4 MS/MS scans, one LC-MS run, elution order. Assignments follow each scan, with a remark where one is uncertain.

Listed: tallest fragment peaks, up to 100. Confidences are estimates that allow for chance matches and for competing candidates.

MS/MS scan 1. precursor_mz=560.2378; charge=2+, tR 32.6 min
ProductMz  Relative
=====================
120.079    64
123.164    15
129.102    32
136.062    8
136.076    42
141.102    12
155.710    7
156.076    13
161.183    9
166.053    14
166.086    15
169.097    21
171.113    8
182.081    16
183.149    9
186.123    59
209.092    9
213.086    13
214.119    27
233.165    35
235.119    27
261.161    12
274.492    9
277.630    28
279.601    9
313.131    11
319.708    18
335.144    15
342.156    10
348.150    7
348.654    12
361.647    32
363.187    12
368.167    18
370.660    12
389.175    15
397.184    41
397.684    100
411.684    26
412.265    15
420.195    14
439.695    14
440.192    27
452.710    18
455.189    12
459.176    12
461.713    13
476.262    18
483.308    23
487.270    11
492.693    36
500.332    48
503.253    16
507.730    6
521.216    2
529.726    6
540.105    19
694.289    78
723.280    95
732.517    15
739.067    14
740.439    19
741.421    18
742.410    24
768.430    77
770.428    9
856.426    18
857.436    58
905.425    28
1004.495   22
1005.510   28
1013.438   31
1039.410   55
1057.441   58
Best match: none found

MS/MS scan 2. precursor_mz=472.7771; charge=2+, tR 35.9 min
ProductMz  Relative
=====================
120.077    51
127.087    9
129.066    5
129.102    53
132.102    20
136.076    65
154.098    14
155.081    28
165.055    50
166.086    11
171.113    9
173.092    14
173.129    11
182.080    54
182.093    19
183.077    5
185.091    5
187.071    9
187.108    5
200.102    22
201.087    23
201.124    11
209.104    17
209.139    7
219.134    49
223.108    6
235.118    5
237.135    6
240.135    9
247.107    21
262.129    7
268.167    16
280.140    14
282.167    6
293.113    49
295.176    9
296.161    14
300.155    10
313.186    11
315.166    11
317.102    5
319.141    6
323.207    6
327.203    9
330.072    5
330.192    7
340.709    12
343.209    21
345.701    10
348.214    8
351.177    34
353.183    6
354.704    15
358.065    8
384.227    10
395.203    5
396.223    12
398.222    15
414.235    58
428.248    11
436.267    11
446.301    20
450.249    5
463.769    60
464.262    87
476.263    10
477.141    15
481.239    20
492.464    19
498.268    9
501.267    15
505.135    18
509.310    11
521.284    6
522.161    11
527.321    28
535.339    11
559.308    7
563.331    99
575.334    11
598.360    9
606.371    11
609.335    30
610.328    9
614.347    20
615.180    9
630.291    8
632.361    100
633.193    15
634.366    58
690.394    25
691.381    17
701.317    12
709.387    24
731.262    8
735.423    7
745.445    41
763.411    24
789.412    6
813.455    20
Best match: QAIGEKVSL [probable, 95%]
Formula: C41H73N11O14
Calculated monoisotopic mass: 943.5338 Da
Precursor error: +6.1 ppm
Matched intensity: 37%
Bonds covered: 6 of 8
Order not shown by the fragments: Q1-A2, K6-V7
Peak labels:
y1 132.102
b2-H2O 182.093
b2-NH3 183.077
b2 200.102
y2-H2O 201.124
y2 219.134
b3-H2O 295.176
b3-NH3 296.161
int(IGE) 300.155
b3 313.186
int(GEK) 315.166
b4-NH3 353.183
b7-H2O 2+ 354.704
b8-H2O 2+ 398.222
int(GEKV) 414.235
int(IGEK) 428.248
y4 446.301
prec-H2O 2+ 463.769
prec-NH3 2+ 464.262
b5-H2O 481.239
y5 575.334
b6-H2O 609.335
b6-NH3 610.328
y6-H2O 614.347
y6 632.361
b7-NH3 709.387
y7 745.445
b8 813.455
Likely co-fragmented peptide: HAAALVAEY, 2+, precursor 472.75. Ions: y1 182.080, b2 209.104, b3 280.140, b4 351.177, b6 563.331, b7 634.366, b8 763.411

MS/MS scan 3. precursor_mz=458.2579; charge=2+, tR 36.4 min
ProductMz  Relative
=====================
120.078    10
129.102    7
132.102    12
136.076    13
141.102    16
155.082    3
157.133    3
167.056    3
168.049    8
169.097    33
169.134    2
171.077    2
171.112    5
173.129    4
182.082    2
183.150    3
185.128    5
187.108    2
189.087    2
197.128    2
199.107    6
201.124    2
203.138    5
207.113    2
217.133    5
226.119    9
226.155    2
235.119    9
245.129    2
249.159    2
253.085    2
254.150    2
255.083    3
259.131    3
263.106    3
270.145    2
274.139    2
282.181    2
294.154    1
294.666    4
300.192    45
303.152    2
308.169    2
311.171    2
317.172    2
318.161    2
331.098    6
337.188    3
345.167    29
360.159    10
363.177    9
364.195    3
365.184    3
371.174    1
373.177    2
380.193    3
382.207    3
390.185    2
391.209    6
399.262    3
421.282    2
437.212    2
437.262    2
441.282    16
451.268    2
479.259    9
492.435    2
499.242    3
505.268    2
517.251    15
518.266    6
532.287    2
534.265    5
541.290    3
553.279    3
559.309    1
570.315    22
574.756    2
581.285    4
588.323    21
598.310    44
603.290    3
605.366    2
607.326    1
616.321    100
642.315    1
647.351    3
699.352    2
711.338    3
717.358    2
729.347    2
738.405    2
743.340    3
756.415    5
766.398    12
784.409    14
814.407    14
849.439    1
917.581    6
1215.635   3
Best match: KPSCTVPAL [probable, 90%]
Formula: C40H70N10O12S
Calculated monoisotopic mass: 914.4895 Da
Precursor error: +12.8 ppm
Matched intensity: 41%
Bonds covered: 5 of 8
Order not shown by the fragments: K1-P2, S3-T5
Peak labels:
y1 132.102
y2-H2O 185.128
y2 203.138
b2 226.155
y3-H2O 282.181
y3 300.192
y4 399.262
b5-H2O 499.242
b5 517.251
a6 588.323
b6-H2O 598.310
b6 616.321
b8-H2O 766.398
b8 784.409

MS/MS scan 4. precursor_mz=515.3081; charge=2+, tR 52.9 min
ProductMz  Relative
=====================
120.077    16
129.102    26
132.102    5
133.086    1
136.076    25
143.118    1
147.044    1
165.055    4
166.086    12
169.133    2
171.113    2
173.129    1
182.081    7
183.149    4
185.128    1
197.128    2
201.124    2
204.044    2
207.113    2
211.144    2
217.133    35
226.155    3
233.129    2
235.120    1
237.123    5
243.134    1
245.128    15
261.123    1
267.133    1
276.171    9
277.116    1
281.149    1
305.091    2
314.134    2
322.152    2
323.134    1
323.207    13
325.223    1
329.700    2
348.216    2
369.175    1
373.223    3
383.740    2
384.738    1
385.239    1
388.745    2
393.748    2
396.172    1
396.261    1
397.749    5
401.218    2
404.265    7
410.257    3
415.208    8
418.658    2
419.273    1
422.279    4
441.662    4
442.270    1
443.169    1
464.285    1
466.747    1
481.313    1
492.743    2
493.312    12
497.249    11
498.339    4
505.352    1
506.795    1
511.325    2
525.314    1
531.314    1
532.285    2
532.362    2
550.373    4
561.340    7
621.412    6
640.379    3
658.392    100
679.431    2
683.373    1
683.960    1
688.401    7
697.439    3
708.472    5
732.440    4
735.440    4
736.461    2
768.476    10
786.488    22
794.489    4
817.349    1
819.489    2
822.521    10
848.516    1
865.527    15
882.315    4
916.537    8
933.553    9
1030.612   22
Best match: not identified
Seems to contain ions of: PFKPPKVAF, 2+, precursor 515.81. Ions: y1 166.086, y2 237.123, b2 245.128, b3 373.223, y4 464.285, y5 561.340, y6 658.392, y7 786.488, b7 794.489, b8 865.527, y8 933.553

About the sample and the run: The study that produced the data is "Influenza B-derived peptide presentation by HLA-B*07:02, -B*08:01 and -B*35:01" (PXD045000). Sample: Homo sapiens. Experimental condition: strain: C1R.B*35:01; material: B-lymphoblastoid cells; genotype: transfected with HLA-B*35:01; treatment: uninfected; extract: HLA class I peptides immunopurified with W6/32 antibody; fraction: pool 5. These are peptides measured without any protease digest. MS instrument: Q Exactive.